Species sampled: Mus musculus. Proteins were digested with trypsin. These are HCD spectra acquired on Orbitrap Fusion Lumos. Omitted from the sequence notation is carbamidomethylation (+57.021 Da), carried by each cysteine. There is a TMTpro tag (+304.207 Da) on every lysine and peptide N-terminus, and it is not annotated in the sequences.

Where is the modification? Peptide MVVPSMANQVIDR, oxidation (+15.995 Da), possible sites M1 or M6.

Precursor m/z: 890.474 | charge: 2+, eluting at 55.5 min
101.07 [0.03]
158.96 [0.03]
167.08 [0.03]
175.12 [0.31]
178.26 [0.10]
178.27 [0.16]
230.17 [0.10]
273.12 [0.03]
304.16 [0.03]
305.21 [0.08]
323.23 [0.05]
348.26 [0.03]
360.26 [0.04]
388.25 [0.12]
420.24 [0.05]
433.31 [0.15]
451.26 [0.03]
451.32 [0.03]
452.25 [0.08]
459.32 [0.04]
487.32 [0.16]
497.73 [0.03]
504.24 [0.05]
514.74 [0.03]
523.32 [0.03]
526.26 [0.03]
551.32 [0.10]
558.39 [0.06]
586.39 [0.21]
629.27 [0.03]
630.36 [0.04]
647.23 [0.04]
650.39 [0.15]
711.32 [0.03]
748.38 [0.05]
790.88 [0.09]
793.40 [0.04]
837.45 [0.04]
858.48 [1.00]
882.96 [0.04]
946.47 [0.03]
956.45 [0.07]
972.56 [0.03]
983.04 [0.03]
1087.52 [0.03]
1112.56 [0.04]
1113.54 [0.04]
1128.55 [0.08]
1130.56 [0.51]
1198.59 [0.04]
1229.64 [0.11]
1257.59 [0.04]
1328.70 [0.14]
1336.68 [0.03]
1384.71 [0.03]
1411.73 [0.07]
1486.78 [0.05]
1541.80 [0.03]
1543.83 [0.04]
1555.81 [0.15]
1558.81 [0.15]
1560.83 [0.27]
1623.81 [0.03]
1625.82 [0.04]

The ion evidence from b3 at 650.39, y10 at 1130.56 and y12 at 1328.70 matches a modified M1 and not a modification on M6. Localized to M1: M[Oxidation]VVPSMANQVIDR.

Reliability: 0.99
Labelled peaks:
mz,ion
101.07,Imm-Q
175.12,y1
273.12,y2-NH3
305.21,tag ion
452.25,b1
487.32,b2-CH4SO
523.32,a2
551.32,b2
586.39,b3-CH4SO
629.27,int. PSMANQ
630.36,y5
650.39,b3
858.48,precursor-CH4SO²⁺
946.47,y8
972.56,b7-CH4SO
1112.56,y10-H2O
1113.54,y10-NH3
1130.56,y10
1229.64,y11
1328.70,y12